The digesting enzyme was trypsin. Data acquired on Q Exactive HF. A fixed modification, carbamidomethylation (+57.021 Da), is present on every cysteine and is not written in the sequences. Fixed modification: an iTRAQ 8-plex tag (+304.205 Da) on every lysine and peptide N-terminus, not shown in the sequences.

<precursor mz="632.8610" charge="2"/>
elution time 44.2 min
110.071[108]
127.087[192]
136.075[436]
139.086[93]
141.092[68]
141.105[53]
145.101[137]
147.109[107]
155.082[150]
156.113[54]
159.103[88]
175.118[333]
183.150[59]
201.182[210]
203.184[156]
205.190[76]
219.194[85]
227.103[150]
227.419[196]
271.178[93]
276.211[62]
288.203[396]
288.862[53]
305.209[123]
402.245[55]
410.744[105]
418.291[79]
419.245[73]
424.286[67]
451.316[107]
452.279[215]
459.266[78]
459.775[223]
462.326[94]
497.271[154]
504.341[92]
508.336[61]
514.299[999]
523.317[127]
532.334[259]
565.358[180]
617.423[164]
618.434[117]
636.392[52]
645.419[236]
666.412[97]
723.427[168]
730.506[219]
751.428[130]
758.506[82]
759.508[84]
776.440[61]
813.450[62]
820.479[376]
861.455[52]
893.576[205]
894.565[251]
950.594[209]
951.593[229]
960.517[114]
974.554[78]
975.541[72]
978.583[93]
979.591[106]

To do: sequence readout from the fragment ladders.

Charge 2+ and m/z 632.8610 put the neutral mass of the precursor at 1263.707 Da.

y series, read from the C-terminus, starting from water plus a proton (19.018):
y1 175.118: +156.100 = R
y2 288.203: +113.085 = L/I
y4 514.299: +226.096 = a gap that fits E + P (order open)
y ion 813.450: +299.151 = a gap that fits L/I + W (order open)
Last y -> MH+ (whole peptide): 451.26 = F with the terminal +304.21

The b ions, taken from the N-terminus, build up from a proton (1.007):
b1 452.279: +451.272 = F with the terminal +304.21
b2 523.317: +71.038 = A
b3 636.392: +113.075 = L/I
b4 751.428: +115.036 = D

Together the steps give FALD<226.096>LR, with each open stretch written as its mass. Any L could be I.

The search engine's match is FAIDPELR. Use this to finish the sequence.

- PE: calculated 226.095, observed 226.096
Calculated mass 1263.713 Da; observed 1263.707 Da.

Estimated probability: 95%
Matched peaks:
mz,ion
175.118,y1
288.203,y2
514.299,y4
813.450,y7
452.279,b1
523.317,b2
636.392,b3
751.428,b4
271.178,y2-NH3
497.271,y4-NH3
424.286,a1
723.427,a4
305.209,whole tag